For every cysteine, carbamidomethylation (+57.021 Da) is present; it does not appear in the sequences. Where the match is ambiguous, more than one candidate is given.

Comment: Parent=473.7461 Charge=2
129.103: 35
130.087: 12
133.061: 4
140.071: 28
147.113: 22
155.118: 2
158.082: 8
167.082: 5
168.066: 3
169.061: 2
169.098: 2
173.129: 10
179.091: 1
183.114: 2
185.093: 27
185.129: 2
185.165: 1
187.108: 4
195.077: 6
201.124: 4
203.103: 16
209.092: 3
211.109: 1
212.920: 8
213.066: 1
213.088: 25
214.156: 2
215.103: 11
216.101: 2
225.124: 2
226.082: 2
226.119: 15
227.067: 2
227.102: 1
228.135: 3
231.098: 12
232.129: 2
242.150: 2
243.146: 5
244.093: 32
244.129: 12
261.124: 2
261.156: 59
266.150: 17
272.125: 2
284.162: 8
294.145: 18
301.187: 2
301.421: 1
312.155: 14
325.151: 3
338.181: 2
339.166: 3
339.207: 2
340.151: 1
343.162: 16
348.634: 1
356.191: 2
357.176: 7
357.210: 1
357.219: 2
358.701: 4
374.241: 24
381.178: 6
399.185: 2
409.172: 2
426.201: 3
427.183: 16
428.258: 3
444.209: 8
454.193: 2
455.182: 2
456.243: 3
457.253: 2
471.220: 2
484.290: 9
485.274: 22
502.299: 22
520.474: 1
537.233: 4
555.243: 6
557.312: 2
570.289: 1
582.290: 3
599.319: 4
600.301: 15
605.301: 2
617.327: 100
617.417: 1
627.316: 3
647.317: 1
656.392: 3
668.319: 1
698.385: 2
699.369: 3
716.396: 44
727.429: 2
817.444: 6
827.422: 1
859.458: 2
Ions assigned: y1 (147.113) | y2 (261.156) | y3 (374.241) | y4 (502.299) | y5 (617.327) | y6 (716.396) | y6²⁺ (358.701) | y7 (817.444) | b2 (231.098) | y1-H2O (129.103) | y1-NH3 (130.087) | y2-H2O (243.146) | y2-NH3 (244.129) | y3-NH3 (357.210) | y4-H2O (484.290) | y4-NH3 (485.274) | y5-H2O (599.319) | y5-NH3 (600.301) | y6-H2O (698.385) | y6-NH3 (699.369) | b2-H2O (213.088) | b3-H2O (312.155) | b4-H2O (427.183) | b5-H2O (555.243) | a2 (203.103) | int. TV-CO (173.129) | int. TV-H2O (183.114) | int. VD-CO (187.108) | int. TV (201.124) | int. QI-CO (214.156) | int. VD (215.103) | int. DQ-CO (216.101) | int. IN (228.135) | int. QI (242.150) | int. DQ (244.093) | int. VDQ (343.162) | int. QIN (356.191) | int. DQI (357.176) | int. TVDQ (444.209) | int. VDQI (456.243) | int. DQIN (471.220)
Suggested sequence: ETVDQINK
Probability correct: 99%
Lower-ranked matches: n/a
Modified residues: none
Molecular formula: C39H67N11O16
Mass error: +1.0 ppm
Matched intensity: 71%
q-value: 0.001
Stretches of unproven order: none

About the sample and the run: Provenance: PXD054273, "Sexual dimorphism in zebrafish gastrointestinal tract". The sample was prepared from Danio rerio. The digesting enzyme was trypsin. Fragmentation by HCD; spectra measured on Q Exactive HF.